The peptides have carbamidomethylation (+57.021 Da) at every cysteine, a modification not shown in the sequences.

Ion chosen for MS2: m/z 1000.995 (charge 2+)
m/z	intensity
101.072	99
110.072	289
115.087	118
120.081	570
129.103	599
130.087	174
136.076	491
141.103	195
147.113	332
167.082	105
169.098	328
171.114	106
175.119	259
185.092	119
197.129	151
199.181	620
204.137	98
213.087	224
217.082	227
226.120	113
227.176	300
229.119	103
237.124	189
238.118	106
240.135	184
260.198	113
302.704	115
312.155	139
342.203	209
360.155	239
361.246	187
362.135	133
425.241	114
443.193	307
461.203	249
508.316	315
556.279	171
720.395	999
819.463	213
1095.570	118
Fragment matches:
mz,ion
147.113,y1 +K
260.198,y2 +I
361.246,y3 +T
508.316,y4 +F
720.395,y6 +PD
819.463,y7 +V
1095.570,y9 +FE
227.176,b2 +LL
342.203,b3 +D
129.103,y1-18
130.087,y1-17
425.241,b4-18
199.181,a2
185.092,PD-28 internal
197.129,VP internal
213.087,PD internal
217.082,DT internal
229.119,LD internal
312.155,VPD internal
360.155,PDF internal
461.203,PDFT internal
120.081,Imm-F
136.076,Imm-Y
ID: LLDTYGNEFEVPDFTIK
Est. probability: 99%
PTMs: none
Calculated mass: 1999.9779 Da
Bond coverage: 9 of 16
Protein: Delta-12 fatty acid desaturase (ods, Q7S463)
Protein positions: 68-84
Protein's organism: Neurospora crassa
Neutral mass: 1999.975 Da
Residues whose order the peaks leave open: T4-E8, F9-E10, P12-D13

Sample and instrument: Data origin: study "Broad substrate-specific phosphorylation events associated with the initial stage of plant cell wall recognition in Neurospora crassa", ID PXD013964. Sample origin: Neurospora crassa. Conditions of this sample: strain: FGSC 2489; genotype: wild type; medium: Vogel's salts, pre-grown on 2% sucrose; treatment: glucomannodextrins; dose: 2 mM; time: 2 minute; extract: IMAC phosphopeptide enrichment. Peptides were produced with trypsin as the protease. What were the spectra measured on? Q Exactive.